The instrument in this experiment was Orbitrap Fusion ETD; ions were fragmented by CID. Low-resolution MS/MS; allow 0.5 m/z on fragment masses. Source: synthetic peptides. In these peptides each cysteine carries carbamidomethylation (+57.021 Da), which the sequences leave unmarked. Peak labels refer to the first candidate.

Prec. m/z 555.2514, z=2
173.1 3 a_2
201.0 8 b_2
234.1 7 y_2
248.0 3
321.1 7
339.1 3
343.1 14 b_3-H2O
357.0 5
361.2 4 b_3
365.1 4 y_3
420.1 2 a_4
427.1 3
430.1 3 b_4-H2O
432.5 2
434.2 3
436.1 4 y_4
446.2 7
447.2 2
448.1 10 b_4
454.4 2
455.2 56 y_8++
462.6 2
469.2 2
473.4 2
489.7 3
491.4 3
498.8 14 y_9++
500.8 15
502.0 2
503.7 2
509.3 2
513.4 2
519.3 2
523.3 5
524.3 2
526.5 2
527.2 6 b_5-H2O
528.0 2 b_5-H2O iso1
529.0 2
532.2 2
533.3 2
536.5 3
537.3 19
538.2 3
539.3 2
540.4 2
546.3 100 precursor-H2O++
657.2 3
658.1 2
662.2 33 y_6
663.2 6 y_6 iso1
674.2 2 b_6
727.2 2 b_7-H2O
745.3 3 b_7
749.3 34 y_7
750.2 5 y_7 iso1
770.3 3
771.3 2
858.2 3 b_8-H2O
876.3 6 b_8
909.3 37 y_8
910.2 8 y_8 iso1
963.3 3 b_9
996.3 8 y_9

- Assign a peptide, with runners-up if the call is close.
  LSCSPEAMSK (confident, 99%)